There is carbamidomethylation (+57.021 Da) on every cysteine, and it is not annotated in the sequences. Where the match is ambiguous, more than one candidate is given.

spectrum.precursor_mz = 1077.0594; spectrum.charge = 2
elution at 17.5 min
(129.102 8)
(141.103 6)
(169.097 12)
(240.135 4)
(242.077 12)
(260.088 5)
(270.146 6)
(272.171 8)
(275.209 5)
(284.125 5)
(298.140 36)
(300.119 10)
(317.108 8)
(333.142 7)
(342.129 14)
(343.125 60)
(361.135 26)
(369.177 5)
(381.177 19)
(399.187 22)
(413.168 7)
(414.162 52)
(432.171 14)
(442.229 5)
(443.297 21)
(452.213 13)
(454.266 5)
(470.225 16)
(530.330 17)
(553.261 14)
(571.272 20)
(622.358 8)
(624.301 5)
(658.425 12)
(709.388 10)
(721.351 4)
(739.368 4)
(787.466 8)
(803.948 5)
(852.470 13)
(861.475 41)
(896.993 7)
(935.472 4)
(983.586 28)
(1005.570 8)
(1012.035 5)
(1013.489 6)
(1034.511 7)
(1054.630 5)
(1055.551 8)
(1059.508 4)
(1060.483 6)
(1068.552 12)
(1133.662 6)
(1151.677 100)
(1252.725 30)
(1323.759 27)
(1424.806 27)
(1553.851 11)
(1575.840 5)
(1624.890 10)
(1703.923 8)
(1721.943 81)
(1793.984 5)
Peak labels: 1151.677 y11; 1721.943 y17; 343.125 b3-H2O; 414.162 b4-H2O; 861.475 y17^2; 298.140 internal-PAE; 1252.725 y12; 983.586 y9; 1323.759 y13; 1424.806 y14; 361.135 b3; 399.187 internal-ETAP; 443.297 y4; 571.272 internal-PAETAT; 530.330 y5; 470.225 internal-PAETA; 432.171 b4; 852.470 y17-H2O^2; 1068.552 parent-NH3^2; 242.077 b2-H2O; 169.097 internal-AP; 658.425 y6; 1553.851 y15; 1624.890 y16; 787.466 y7; 129.102 y1-H2O; 1703.923 y17-H2O; 622.358 internal-PAPVEK; 333.142 a3; 896.993 y18^2; 1133.662 y11-H2O; 270.146 internal-TAP; 141.103 internal-AP-CO; 454.266 internal-PVEK; 260.088 b2; 369.177 internal-APAE; 442.229 internal-EKSP; 803.948 y16-H2O^2; 1012.035 y20^2; 275.209 y2; 1054.630 y10; 240.135 internal-APA
Top hit: (+43.01)-SETAPAETATPAPVEKSPAKK
Reliability: secure
PTMs: carbamylation on the N-terminus
Explained intensity: 82%
Protein match: Histone H1.5 (H1-5, P16401)
Position in protein: 2-22
Protein's organism: Homo sapiens
Observed mass: 2152.104 Da
Stretches of unproven order: P13-V14, P18-A19

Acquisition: The sample comes from Homo sapiens. Conditions of this sample: clinical group: histologically normal; time: adult; material: natural killer cells; extract: basic reversed-phase peptide fractionation; method: basic reversed-phase fractionation, LTQ Orbitrap Elite; fraction: 03. Protease for the digest: trypsin. Dissociation method: HCD.